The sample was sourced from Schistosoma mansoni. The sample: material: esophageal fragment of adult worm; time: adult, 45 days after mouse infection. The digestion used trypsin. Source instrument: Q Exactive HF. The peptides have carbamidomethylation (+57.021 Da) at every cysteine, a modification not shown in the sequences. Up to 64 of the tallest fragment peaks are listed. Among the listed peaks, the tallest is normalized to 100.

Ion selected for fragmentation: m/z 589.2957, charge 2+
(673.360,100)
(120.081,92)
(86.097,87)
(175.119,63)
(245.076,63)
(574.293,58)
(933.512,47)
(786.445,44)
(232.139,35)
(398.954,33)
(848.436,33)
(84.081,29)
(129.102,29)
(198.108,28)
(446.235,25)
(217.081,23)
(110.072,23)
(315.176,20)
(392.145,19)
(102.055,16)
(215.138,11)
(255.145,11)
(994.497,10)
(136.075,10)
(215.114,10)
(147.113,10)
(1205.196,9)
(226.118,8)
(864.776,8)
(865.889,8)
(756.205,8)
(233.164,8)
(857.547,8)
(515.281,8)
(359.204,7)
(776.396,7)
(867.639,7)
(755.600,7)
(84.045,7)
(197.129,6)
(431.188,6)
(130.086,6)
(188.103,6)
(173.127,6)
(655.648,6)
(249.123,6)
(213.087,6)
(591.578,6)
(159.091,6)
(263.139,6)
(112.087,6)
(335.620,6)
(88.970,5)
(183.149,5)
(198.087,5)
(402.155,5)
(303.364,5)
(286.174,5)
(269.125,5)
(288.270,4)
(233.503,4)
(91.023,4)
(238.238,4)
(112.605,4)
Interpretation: DEFLVQSSPR, 0.99
Theoretical neutral mass: 1176.5775 Da
Share of listed intensity explained: 57%
Bonds covered: 7 of 9
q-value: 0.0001
Source protein: Putative rab9 and (G4V6R4)
Stretches of unproven order: D1-E2, S8-P9
Peaks accounted for:
175.12: y1
359.20: y3
446.24: y4
574.29: y5
673.36: y6
786.45: y7
933.51: y8
245.08: b2
392.15: b3
255.15: y2-17
217.08: a2
84.05: immonium E-18
86.10: immonium L/I
102.06: immonium E
112.09: immonium R-17
120.08: immonium F